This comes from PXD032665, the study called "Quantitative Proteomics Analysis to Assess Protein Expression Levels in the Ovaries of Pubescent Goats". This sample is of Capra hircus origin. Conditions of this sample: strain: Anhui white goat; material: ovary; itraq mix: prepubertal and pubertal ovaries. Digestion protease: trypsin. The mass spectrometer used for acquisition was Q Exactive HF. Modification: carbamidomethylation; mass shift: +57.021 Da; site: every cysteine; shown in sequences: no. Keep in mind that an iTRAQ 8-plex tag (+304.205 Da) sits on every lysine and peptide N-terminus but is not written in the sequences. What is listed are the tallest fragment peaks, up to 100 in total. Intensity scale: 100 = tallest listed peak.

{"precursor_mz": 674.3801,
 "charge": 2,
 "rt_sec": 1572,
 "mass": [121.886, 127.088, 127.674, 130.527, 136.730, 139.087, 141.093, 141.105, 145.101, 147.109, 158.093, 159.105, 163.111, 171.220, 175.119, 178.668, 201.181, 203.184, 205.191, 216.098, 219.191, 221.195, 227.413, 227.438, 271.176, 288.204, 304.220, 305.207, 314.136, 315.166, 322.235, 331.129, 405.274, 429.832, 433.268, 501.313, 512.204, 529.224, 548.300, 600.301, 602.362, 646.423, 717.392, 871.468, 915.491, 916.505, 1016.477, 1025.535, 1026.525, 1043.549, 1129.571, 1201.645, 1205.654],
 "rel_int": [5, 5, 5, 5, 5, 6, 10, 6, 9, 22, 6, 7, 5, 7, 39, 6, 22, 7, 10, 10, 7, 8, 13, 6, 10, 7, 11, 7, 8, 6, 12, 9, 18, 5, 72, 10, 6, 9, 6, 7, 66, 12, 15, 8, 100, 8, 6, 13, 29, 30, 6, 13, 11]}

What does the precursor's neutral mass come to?
First m/z − 1.00728, then × 2: 1346.746 Da.

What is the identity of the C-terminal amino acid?
It is arginine (R).

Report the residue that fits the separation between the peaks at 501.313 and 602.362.
The match is threonine (T): gap 101.049, residue mass 101.048.

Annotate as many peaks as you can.
175.119 (y1), 288.204 (y2), 501.313 (y4), 602.362 (y5), 717.392 (y6), 915.491 (y8), 433.268 (b1), 158.093 (y1-NH3), 271.176 (y2-NH3), 405.274 (a1), 216.098 (int. TN), 314.136 (int. PTD), 315.166 (int. TNV), 529.224 (int. PTDTN)

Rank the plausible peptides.
QPTDTNVIR
Match confidence: secure, 99%
Lower-ranked matches: n/a

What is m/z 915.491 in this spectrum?
Assignment for m/z 915.491: y8, i.e. the last 8 residues (PTDTNVIR), charge 1+.

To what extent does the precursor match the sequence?
The calculated m/z is 674.3803, so the error is -0.3 ppm.

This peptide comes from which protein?
Tetratricopeptide repeat protein 9A (TTC9, A0A452FS32), residues 195 to 203; it is shared, with other genes numbering 1.